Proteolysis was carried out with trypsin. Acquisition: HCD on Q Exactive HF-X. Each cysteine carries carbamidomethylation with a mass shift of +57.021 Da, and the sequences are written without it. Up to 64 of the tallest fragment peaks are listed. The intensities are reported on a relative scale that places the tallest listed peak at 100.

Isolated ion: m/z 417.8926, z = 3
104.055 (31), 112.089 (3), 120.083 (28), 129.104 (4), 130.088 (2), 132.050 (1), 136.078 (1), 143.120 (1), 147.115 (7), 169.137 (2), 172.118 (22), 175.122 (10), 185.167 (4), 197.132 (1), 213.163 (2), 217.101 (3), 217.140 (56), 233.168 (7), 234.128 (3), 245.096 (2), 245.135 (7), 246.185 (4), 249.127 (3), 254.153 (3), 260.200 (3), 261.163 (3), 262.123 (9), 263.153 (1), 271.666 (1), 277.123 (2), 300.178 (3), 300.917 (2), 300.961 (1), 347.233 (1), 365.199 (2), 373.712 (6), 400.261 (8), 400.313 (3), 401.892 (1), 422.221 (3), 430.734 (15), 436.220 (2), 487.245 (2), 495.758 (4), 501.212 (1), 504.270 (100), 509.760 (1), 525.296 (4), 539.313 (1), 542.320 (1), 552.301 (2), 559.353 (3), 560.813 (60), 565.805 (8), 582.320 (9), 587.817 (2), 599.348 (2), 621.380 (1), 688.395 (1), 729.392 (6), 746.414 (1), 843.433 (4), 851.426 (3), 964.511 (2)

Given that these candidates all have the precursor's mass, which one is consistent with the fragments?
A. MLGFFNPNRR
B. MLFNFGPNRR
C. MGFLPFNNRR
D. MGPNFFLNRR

Choose B, MLFNFGPNRR.

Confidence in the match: near certain
Matched peaks: 504.270 y8^2+; 560.813 y9^2+; 217.140 a2; 104.055 imm M; 120.083 imm F; 430.734 y7^2+; 175.122 y1; 262.123 FN internal; 582.320 y5-NH3; 245.135 b2; 233.168 LF-CO internal; 373.712 y6^2+; 729.392 y6-NH3; 495.758 y8-NH3^2+; 843.433 y7-NH3; 525.296 y4-NH3; 422.221 y7-NH3^2+; 300.178 y5^2+; 261.163 LF internal; 112.089 imm R-NH3; 234.128 FN-CO internal; 552.301 y9-NH3^2+; 599.348 y5; 365.199 y6-NH3^2+; 746.414 y6; 542.320 y4; 271.666 y4^2+; 263.153 y4-NH3^2+